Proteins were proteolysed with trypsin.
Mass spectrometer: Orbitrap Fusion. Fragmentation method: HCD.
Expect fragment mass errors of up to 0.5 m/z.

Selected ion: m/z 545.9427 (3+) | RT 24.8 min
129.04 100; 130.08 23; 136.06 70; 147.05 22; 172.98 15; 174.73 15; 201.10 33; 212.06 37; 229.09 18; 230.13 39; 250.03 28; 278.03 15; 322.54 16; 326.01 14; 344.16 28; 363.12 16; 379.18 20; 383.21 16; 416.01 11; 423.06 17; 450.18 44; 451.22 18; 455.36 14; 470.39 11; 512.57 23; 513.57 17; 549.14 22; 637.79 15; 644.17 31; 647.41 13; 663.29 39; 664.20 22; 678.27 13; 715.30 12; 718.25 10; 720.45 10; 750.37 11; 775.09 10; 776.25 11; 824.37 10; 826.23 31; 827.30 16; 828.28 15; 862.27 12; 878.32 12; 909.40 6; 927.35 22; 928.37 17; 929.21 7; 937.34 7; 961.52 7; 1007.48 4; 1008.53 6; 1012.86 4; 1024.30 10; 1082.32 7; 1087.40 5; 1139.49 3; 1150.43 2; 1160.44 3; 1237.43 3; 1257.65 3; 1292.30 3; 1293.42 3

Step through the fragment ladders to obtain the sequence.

The precursor has m/z 545.9427 and charge 3+, which gives a neutral mass of 1634.806 Da.

y ladder from the C-terminus, baseline water + proton = 19.018:
y1 147.05: +128.03 = K/Q
y2 250.03: +102.98 = C
y3 363.12: +113.09 = L/I
y4 450.18: +87.06 = S
y5 549.14: +98.96 = V
y6 663.29: +114.15 = N
y7 826.23: +162.94 = Y
y8 927.35: +101.12 = T
y9 1024.30: +96.95 = P
MH+ minus the last y ion: 611.51 = residues left unassigned

b series, reading in from the N-terminus, initial value a proton (1.007):
b2 230.13: +229.12 = possibly D + N, or K/Q + T (order not shown)
b3 344.16: +114.03 = N
b ion 1087.40: +743.24 = residues left unassigned

Across the two ladders, b 344.16 to the complement of y 1024.30: 268.36 = possibly H + M (order not shown)

That gives <gap 229.12>N<gap 268.36>PTYNVSLC(K/Q); these steps do not settle the rest. Read L as L or I.

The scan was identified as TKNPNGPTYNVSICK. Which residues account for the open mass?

Gap 229.12 -> TK (229.143)
Gap 268.36 -> PNG (268.117)
Whole peptide: calculated 1634.809 Da, measured 1634.806.

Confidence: confident, 99%
Matched peaks: 129.04 [y(1)-H2O], 136.06 [immonium Y], 450.18 [y(4)], 663.29 [y(6)], 230.13 [b(2)], 212.06 [b(2)-H2O], 826.23 [y(7)], 344.16 [b(3)], 250.03 [y(2)], 512.57 [y(9)++ or y(14)+++], 549.14 [y(5)], 664.20 [y(6) isotope], 147.05 [y(1)], 927.35 [y(8)], 451.22 [y(4) isotope], 827.30 [y(7) isotope], 363.12 [y(3)], 637.79 [b(12)++ or y(12)-H2O++], 278.03 [b(5)++], 455.36 [y(8)-H2O++], 1024.30 [y(9)], 909.40 [y(8)-H2O], 1087.40 [b(10)], 1007.48 [y(9)-NH3]